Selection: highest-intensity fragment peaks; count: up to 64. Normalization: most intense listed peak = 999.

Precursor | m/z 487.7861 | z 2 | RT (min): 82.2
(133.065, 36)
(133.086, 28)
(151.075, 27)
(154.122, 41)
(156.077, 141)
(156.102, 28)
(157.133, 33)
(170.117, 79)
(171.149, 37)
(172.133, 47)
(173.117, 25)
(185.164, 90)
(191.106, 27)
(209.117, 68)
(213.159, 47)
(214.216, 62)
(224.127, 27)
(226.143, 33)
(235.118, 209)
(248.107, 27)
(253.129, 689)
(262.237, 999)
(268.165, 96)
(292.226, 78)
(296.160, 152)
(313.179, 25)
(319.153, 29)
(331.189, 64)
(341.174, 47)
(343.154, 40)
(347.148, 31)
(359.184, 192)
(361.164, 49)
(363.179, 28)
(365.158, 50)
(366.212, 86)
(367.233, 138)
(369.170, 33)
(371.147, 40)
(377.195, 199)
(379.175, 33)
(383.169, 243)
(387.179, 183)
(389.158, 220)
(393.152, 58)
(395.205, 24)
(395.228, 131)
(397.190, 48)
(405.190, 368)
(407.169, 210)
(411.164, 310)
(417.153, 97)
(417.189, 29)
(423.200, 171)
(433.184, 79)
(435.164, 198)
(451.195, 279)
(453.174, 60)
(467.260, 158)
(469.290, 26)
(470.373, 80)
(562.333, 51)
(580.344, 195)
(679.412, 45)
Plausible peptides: {"[Gln->pyro-Glu]-QAIVLTLPH": "confident, 99%"}
PTMs: cyclisation to pyroglutamate on the N-terminus | Precursor mass error: -2.1 ppm | Share of listed intensity explained: 28% | Cleavages seen: 6 of 8 | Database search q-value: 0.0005 | Order taken from the database: Q1-I3
Fragment assignments:
- y2, 253.129
- y2-H2O, 235.118
- y5, 580.344
- y4, 467.260
- b3, 296.160
- y1, 156.077
- a4, 367.233
- b4, 395.228
- a3, 268.165
- y3, 366.212
- y5-H2O, 562.333
- y6, 679.412

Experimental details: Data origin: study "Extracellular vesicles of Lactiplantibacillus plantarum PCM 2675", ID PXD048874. Sample details: organism: Lactiplantibacillus plantarum; strain: PCM 2675; material: extracellular vesicles; medium: MRS agar. The proteins had been digested by trypsin. The peptides were measured on Q Exactive HF.